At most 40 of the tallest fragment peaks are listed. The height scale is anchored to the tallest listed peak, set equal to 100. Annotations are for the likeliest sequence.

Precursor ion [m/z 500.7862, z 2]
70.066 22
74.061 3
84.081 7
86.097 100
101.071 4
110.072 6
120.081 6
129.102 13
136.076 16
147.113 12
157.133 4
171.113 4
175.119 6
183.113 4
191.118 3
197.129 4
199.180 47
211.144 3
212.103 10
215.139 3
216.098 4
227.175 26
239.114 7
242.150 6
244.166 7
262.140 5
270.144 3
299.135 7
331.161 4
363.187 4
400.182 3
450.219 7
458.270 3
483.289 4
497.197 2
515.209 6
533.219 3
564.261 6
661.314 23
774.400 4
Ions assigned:
* 147.113 = y1
* 262.140 = y2
* 363.187 = y3
* 450.219 = y4
* 564.261 = y5
* 661.314 = y6
* 331.161 = y6^2+
* 774.400 = y7
* 227.175 = b2
* 129.102 = y1-H2O
* 199.180 = a2
* 211.144 = int LP
* 212.103 = int PN
* 299.135 = int PNS
* 400.182 = int PNST
* 515.209 = int PNSTD
* 70.066 = immonium P
* 74.061 = immonium T
* 84.081 = immonium K-NH3
* 86.097 = immonium L/I
Proposed peptides:
* ILLPNSTDK - firm
PTMs: none | Theoretical neutral mass: 999.5601 Da | Mass error: -2.2 ppm | Cleavages seen: 7 of 8 | Protein match: D-2-hydroxyglutarate--pyruvate transhydrogenase DLD3 (DLD3, P39976) | Residues: 71-79 | Organism: Saccharomyces cerevisiae | Order not fixed by the main ion series: none

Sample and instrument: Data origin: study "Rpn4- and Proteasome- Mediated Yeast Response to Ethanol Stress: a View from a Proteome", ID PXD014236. The sample analysed here came from Saccharomyces cerevisiae. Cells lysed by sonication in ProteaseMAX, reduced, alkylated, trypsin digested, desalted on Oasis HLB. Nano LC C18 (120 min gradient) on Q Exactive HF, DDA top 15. The sample: medium: YPD. For digestion, trypsin was used. Instrument | Q Exactive HF.